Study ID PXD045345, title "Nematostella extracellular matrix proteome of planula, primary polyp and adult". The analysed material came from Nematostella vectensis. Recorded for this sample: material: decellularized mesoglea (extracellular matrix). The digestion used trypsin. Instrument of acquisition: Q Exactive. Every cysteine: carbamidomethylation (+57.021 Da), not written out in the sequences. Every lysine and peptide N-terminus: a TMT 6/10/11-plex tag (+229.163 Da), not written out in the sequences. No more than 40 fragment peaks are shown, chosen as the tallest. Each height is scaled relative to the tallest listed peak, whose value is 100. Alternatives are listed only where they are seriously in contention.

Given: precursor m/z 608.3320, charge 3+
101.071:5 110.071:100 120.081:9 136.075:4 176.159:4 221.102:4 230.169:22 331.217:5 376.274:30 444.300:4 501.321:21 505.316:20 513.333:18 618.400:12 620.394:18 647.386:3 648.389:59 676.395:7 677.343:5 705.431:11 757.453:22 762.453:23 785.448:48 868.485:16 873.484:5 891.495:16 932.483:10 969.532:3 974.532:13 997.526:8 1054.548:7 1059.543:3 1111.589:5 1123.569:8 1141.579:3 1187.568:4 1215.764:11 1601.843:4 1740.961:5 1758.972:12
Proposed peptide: TIGFHM(+15.99)EGSLEK
Certainty: 99%
Monoisotopic mass: 1821.9701 Da; Precursor mass error: +2.2 ppm; Backbone bonds with an ion: 11 of 11; Neutral mass: 1821.974 Da
Identified fragments:
101.071 5 n/a
110.071 100 immonium H
120.081 9 immonium F
136.075 4 n/a
176.159 4 n/a
221.102 4 n/a
230.169 22 cleaved tag
331.217 5 b_1
376.274 30 y_1
444.300 4 b_2
501.321 21 b_3
505.316 20 y_2
513.333 18 n/a
618.400 12 y_3
620.394 18 a_4
647.386 3 n/a
648.389 59 b_4
676.395 7 n/a
677.343 5 n/a
705.431 11 y_4
757.453 22 a_5
762.453 23 y_5
785.448 48 b_5
868.485 16 b_6-CH4SO
873.484 5 y_6-H2O
891.495 16 y_6
932.483 10 b_6
969.532 3 n/a
974.532 13 y_7-CH4SO
997.526 8 b_7-CH4SO
1054.548 7 b_8-CH4SO
1059.543 3 n/a
1111.589 5 y_8-CH4SO
1123.569 8 n/a
1141.579 3 b_9-CH4SO
1187.568 4 b_9-H2O
1215.764 11 n/a
1601.843 4 n/a
1740.961 5 n/a
1758.972 12 n/a